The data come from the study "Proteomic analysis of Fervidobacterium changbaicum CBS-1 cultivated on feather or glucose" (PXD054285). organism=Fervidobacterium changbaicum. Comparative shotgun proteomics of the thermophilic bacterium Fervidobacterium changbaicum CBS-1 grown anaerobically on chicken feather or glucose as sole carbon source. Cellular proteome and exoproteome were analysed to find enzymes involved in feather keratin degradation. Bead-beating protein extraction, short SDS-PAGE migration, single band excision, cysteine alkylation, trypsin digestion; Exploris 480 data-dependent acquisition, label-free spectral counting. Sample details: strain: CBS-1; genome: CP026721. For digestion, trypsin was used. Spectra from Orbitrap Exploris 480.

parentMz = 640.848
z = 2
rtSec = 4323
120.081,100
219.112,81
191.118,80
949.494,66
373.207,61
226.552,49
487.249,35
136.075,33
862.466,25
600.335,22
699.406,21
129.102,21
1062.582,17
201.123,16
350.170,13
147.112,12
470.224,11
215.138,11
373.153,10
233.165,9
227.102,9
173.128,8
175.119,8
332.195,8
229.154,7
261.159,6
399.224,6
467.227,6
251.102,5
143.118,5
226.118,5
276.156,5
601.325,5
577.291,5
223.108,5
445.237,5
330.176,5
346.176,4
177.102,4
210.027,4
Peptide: AFISYVINPEK, confident
Elemental formula: C61H93N13O17
Calculated mass: 1279.6812 Da
Bonds covered: 9 of 10
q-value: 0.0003
From protein: NADH-quinone oxidoreductase subunit NuoF (CBS1_03035, A0ABX5QRD5)
Location: 540-550
Organism: Fervidobacterium changbaicum
Stretches of unproven order: A1-F2
Labelled peaks: 147.112 (y(1)); 276.156 (y(2)); 373.207 (y(3)); 487.249 (y(4)); 600.335 (y(5)); 699.406 (y(6)); 862.466 (y(7)); 949.494 (y(8)); 1062.582 (y(9)); 219.112 (b(2)); 332.195 (b(3)); 129.102 (y(1)-H2O); 470.224 (y(4)-NH3); 191.118 (a(2)); 173.128 (internal-IS-CO); 201.123 (internal-IS); 223.108 (internal-SY-CO); 227.102 (internal-PE); 233.165 (internal-FI-CO); 251.102 (internal-SY); 261.159 (internal-FI); 350.170 (internal-SYV); 120.081 (imm F); 136.075 (imm Y)